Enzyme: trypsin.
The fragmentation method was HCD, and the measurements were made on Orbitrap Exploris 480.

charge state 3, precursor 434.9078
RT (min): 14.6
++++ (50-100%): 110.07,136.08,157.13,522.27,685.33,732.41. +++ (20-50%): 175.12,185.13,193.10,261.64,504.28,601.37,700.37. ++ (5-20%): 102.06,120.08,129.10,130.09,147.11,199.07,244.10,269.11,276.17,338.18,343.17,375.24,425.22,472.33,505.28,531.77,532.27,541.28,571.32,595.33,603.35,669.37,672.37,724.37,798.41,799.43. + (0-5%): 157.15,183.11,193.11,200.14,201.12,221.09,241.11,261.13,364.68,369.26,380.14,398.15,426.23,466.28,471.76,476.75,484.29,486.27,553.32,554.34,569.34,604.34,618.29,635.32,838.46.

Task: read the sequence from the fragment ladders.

For precursor m/z 434.9078 and charge 3+: neutral mass 1301.702 Da.

Take water plus a proton (19.018) as the start and read the y series from the C-terminus:
y1 175.12: +156.10 = R
y2 276.17: +101.05 = T
y3 375.24: +99.07 = V
y4 504.28: +129.04 = E
y5 603.35: +99.07 = V
Interval from the last y ion to the full peptide (MH+): 699.36 = an unread stretch

b ladder (N-terminus first), start = proton (1.007):
b(n) 484.29: +483.28 = an unread stretch
b(n) 571.32: +87.03 = S
b(n) 700.37: +129.05 = E
b(n) 799.43: +99.06 = V

Together the steps give [483.28 Da]SEVEVTR, with each open stretch written as its mass.

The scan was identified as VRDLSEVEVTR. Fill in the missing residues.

VRDL accounts for the 483.28 gap (calc. 483.281).
The peptide's calculated mass is 1301.694 Da.

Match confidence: 99%
Peak assignments: 504.28 y(4), 700.37 b(6), 175.12 y(1), 375.24 y(3), 102.06 immonium E, 120.08 b(2)-NH3++, 603.35 y(5), 672.37 a(6), 276.17 y(2), 505.28 b(9)-H2O++, 571.32 b(5), 799.43 b(7), 553.32 b(5)-H2O, 486.27 y(4)-H2O, 466.28 b(4)-H2O, 484.29 b(4)
Probably co-isolated: HMEIAIR [z=2] - 269.11 b(2), 398.15 b(3), 472.33 y(4), 601.37 y(5), 732.41 y(6)